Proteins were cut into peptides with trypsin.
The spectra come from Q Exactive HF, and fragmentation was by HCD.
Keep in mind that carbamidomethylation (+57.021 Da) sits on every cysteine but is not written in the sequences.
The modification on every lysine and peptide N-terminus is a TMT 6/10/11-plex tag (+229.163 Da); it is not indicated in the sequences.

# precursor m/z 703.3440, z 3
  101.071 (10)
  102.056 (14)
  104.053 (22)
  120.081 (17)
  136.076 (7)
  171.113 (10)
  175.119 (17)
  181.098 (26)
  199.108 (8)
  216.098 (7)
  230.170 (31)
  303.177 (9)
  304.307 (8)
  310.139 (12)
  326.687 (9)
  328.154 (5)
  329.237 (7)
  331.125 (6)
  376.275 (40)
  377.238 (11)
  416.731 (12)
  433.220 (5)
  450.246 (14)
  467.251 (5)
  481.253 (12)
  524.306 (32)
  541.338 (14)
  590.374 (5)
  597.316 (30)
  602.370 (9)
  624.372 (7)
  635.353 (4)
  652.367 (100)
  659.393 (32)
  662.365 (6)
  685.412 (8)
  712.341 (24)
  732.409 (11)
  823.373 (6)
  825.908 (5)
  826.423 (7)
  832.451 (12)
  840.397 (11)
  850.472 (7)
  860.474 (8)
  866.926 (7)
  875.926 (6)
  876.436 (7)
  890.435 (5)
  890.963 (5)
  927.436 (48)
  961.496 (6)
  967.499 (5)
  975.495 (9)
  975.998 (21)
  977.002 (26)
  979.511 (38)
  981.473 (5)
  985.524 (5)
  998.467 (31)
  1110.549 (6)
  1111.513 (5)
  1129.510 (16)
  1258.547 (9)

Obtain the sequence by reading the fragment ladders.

The precursor, m/z 703.3440 with charge state 3+, has neutral mass 2107.010 Da.

Reading from the C-terminal end, the y series starts at water plus a proton (19.018):
y1 175.119: +156.101 = R
y2 303.177: +128.058 = Q
y3 450.246: +147.069 = F
y4 597.316: +147.070 = F
y5 712.341: +115.025 = D
y6 840.397: +128.056 = Q
y7 927.436: +87.039 = S
y8 998.467: +71.031 = A
y9 1129.510: +131.043 = M
y10 1258.547: +129.037 = E
Remaining mass between the last y ion and MH+: 849.47 = a gap that this step does not resolve

The b ladder begins at 1.007 (a proton) and is read from the N-terminus:
b1 377.238: +376.231 = F with the terminal +229.16
b2 524.306: +147.068 = F
b3 652.367: +128.061 = Q
b5 850.472: +198.105 = possibly P + T (order not shown)
b6 979.511: +129.039 = E
b7 1110.549: +131.038 = M

These steps get as far as FFQ<198.105>EMASQDFFQR, leaving the gaps open.

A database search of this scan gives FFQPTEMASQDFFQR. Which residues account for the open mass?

The gap of 198.105 is PT, calculated 198.100.
Its calculated mass is 2107.004 Da, and the precursor gives 2107.010.

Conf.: 0.99
Marked peaks: 175.119 is y1+, 303.177 is y2+, 450.246 is y3+, 597.316 is y4+, 712.341 is y5+, 840.397 is y6+, 927.436 is y7+, 998.467 is y8+, 1129.510 is y9+, 1258.547 is y10+, 377.238 is b1+, 524.306 is b2+, 652.367 is b3+, 850.472 is b5+, 979.511 is b6+, 1110.549 is b7+, 433.220 is y3-NH3+, 823.373 is y6-NH3+, 832.451 is b5-H2O+, 961.496 is b6-H2O+, 624.372 is a3+, 171.113 is int. PT-CO, 181.098 is int. PT-H2O, 199.108 is int. PT, 216.098 is int. SQ, 331.125 is int. SQD, 101.071 is immonium Q, 102.056 is immonium E, 104.053 is immonium M, 120.081 is immonium F, 230.170 is tag ion